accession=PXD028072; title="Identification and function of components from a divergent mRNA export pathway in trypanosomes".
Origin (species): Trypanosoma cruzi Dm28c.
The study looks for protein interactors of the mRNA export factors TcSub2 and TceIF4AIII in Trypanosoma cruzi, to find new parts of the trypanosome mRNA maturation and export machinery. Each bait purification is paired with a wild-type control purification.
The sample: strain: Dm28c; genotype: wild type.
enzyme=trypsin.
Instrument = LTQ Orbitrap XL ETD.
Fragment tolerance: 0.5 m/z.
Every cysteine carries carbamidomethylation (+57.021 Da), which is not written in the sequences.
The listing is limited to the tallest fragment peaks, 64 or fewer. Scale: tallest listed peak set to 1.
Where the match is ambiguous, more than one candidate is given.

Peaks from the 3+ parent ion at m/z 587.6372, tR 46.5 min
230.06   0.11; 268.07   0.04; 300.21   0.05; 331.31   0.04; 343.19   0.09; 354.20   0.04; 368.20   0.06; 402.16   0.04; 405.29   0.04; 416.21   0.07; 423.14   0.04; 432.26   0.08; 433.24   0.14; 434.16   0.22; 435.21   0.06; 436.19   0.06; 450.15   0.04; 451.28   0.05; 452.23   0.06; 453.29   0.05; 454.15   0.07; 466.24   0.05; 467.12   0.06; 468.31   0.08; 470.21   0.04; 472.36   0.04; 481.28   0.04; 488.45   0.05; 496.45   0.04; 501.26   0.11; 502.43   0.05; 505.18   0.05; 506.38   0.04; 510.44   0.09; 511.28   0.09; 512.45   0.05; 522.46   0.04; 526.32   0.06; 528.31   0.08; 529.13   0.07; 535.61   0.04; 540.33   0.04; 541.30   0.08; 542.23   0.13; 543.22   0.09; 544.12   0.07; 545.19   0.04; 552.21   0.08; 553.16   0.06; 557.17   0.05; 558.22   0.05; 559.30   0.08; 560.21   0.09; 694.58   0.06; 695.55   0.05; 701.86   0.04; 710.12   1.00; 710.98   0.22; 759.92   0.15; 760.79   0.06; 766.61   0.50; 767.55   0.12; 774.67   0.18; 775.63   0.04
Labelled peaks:
| m/z | ion |
|---|---|
| 710.12 | y13 2+ |
| 766.61 | y14 2+ +I |
| 230.06 | b2 +TQ |
| 343.19 | b3 +I |
| 511.28 | y5 or y9 2+ |
Likeliest peptide: TQIPVSNFSFEGVHAK, probable
Mods: none | Elemental formula: C80H121N21O24 | Theoretical neutral mass: 1759.8893 Da | Explained intensity: 30% | Measured neutral mass: 1759.890 Da | Order not fixed by the main ion series: T1-Q2, P4-K16